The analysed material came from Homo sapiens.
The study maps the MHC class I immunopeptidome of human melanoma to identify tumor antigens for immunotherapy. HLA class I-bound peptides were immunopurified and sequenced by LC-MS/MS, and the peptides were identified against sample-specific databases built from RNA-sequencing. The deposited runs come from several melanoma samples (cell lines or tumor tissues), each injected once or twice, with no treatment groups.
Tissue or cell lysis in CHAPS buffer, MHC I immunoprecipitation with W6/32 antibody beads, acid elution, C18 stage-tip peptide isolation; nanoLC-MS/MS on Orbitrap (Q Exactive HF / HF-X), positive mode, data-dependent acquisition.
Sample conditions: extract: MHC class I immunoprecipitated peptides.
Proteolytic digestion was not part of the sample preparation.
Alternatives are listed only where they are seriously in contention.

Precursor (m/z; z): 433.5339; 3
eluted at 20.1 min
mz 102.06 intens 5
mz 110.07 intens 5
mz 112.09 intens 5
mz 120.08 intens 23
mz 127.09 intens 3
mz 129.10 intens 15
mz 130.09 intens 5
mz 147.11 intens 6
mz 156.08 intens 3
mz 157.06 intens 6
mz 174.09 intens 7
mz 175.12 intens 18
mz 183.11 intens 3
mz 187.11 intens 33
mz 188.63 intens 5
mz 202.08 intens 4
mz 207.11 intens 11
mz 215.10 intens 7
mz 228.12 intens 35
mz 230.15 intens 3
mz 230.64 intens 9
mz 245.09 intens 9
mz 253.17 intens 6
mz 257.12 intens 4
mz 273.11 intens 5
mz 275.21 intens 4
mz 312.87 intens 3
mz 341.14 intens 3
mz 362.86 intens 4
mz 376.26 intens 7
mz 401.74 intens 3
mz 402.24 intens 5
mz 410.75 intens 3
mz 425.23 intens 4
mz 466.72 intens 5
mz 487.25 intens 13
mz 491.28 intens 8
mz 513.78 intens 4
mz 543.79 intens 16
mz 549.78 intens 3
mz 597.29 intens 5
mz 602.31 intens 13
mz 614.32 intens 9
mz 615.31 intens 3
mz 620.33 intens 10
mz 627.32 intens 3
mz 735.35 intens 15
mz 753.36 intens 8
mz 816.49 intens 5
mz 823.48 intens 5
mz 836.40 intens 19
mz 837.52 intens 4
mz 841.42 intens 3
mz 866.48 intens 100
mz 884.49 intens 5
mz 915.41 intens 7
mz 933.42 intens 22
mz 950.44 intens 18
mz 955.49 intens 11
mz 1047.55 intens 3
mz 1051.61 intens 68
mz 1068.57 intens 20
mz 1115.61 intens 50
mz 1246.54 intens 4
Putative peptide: NSFNTDEDTKK
Estimated confidence: very high
Precursor mass error: +1.0 ppm; Share of listed intensity explained: 26%; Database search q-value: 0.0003; Organism: Homo sapiens; Observed mass: 1297.580 Da; Order not fixed by the main ion series: N1-S2
Explained peaks:
102.06	immonium E
120.08	immonium F
129.10	y1-H2O
130.09	y1-NH3
147.11	y1
174.09	a2
188.63	y3^2+
202.08	b2
275.21	y2
376.26	y3
466.72	y8-H2O^2+
491.28	y4
602.31	y5-H2O
620.33	y5
735.35	y6
836.40	y7
933.42	y8-NH3
950.44	y8